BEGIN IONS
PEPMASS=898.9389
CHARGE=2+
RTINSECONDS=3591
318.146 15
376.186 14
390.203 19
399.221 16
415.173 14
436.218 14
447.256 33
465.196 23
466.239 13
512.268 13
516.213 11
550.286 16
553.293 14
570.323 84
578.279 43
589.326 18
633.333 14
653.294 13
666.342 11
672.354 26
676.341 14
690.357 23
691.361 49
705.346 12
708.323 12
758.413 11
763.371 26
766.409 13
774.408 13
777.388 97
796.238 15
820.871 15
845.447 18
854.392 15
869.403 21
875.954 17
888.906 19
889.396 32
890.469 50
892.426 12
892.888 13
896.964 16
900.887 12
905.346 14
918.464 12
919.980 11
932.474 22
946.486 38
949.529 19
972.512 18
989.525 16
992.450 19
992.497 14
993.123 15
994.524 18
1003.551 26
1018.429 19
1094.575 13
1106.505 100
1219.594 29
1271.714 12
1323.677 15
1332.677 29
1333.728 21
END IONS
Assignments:
589.326 y6
946.486 y9
1106.505 y10
1219.594 y11
1332.677 y12
465.196 b4
578.279 b5
691.361 b6
318.146 b3-H2O
550.286 a5
390.203 internal-FEL
Match: STFELIC(cam)DELNSAVAK (confidence 0.90)
Formula: C77H125N19O28S; Calculated monoisotopic mass: 1795.8662 Da; Precursor mass error: -1.7 ppm; Stretches of unproven order: S1-E4, D8-L10, N11-K16

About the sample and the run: organism=Arabidopsis thaliana. Sample conditions: extract: IgG bead affinity purification, in-gel tryptic digest. Protein digestion was performed with trypsin. The mass spectrometer used for acquisition was maXis.